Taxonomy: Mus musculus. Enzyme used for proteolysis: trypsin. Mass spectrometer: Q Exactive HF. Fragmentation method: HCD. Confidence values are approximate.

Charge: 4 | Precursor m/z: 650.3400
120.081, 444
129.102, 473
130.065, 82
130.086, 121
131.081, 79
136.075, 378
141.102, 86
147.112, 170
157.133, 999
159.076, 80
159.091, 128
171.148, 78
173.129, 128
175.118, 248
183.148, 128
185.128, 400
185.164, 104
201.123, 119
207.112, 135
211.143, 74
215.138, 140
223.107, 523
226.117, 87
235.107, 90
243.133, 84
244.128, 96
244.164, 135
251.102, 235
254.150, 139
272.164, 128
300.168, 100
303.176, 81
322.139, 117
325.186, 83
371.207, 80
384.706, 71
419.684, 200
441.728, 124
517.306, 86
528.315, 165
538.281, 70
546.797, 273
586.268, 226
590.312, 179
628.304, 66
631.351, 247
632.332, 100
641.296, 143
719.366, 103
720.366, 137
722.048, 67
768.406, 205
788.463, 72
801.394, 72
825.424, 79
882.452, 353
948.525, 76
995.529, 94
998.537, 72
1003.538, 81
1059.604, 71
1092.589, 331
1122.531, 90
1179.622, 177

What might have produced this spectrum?
ALSYASLDKEDLLSPINHNTLQR (confidence 0.99)

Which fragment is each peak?
157.133 a2
223.107 int(SY-CO)
185.128 b2
136.075 immonium Y
882.452 y7
1092.589 y9
546.797 y9++
175.118 y1
631.351 y5
251.102 int(SY)
768.406 y6
590.312 y10++
1179.622 y10
215.138 int(TL)
254.150 b3-H2O
244.164 a3
207.112 int(YA-CO)
272.164 b3
173.129 int(LS-CO)
183.148 int(PI-CO)
441.728 y7++
201.123 int(LS)
322.139 int(SYA)
244.128 int(DK)
995.529 y8
235.107 int(YA)
517.306 y4
325.186 int(PIN)
1003.538 y17++
303.176 y2
159.076 int(AS)
131.081 int(AS-CO)
825.424 y14++
211.143 int(PI)
384.706 y6++
538.281 y9-NH3++
722.048 y19+++